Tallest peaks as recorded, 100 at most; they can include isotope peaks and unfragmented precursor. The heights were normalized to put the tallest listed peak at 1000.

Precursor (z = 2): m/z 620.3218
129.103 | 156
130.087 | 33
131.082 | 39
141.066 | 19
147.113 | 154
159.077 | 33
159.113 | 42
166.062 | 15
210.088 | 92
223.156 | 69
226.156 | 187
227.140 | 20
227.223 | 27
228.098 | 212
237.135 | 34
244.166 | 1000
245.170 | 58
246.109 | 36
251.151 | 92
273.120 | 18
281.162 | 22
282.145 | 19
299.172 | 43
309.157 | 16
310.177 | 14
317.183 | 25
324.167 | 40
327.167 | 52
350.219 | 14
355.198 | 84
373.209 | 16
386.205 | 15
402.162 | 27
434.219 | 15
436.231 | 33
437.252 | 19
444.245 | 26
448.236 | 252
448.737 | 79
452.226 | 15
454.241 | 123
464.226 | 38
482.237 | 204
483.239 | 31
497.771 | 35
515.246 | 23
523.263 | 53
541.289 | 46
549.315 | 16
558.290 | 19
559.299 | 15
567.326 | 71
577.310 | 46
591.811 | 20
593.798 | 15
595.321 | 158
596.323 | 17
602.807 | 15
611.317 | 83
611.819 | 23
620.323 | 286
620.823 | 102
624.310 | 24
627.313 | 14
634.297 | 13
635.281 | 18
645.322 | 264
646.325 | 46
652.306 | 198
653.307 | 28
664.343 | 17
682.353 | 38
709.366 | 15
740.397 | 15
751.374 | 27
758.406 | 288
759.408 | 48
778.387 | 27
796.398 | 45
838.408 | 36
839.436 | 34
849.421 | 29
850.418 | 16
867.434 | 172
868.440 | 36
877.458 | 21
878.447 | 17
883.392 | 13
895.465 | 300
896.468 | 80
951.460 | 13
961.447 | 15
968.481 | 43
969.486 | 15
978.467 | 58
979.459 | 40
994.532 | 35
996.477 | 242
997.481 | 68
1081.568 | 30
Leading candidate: GTSVHISNAEPK
Estimated confidence: 0.99
Other candidates: none in contention
Mods: none
Calculated monoisotopic mass: 1238.6255 Da
Mass error: +2.8 ppm
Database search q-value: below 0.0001
Residues the ladder does not order: none
Explained peaks: y1-18 (129.103), y1-17 (130.087), a2 (131.082), b2-18 (141.066), y1 (147.113), b2 (159.077), int HI-28 (223.156), y2-18 (226.156), y2-17 (227.140), b3-18 (228.098), int VH (237.135), y2 (244.166), y2 M+1 (245.170), b3 (246.109), int HI (251.151), int SNA (273.120), int SVH (324.167), b4-18 (327.167), int VHI (350.219), y3-18 (355.198), y3 (373.209), int ISNA (386.205), int SNAE (402.162), b9^2 (434.219), int SVHI (437.252), y4 (444.245), y8^2 (448.236), y8^2 M+1 (448.737), int HISN (452.226), a5 (454.241), b5-18 (464.226), b5 (482.237), b5 M+1 (483.239), y9^2 (497.771), y10^2 (541.289), y5 (558.290), a6 (567.326), b6-18 (577.310), y11^2 (591.811), b6 (595.321), b6 M+1 (596.323), precursor-18^2 (611.317), precursor-18^2 M+1 (611.819), precursor^2 (620.323), precursor^2 M+1 (620.823), y6-18 (627.313), y6 (645.322), y6 M+1 (646.325), b7-18 (664.343), b7 (682.353), y7-18 (740.397), y7 (758.406), y7 M+1 (759.408), b8-18 (778.387), b8 (796.398), a9 (839.436), b9-18 (849.421), b9-18 M+1 (850.418), b9 (867.434), b9 M+1 (868.440), y8-18 (877.458), y8-17 (878.447), y8 (895.465), y8 M+1 (896.468), a10 (968.481), a10 M+1 (969.486), b10-18 (978.467), y9 (994.532), b10 (996.477), b10 M+1 (997.481), y10 (1081.568)

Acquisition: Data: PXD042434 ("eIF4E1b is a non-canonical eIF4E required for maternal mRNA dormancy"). Sampled organism(s): Danio rerio. The study asks how the germline-specific cap-binding protein eIF4E1b stores and represses maternal mRNAs in zebrafish. Interaction partners were identified by anti-GFP immunoprecipitation with mass spectrometry from oocytes and embryos expressing GFP-tagged eIF4E1b or eIF4E1c, with wild-type lysates as bead controls. TMT proteomics of embryo stages and proteomics of mutant gonads were also performed. Digest: trypsin. The fragments were produced by HCD.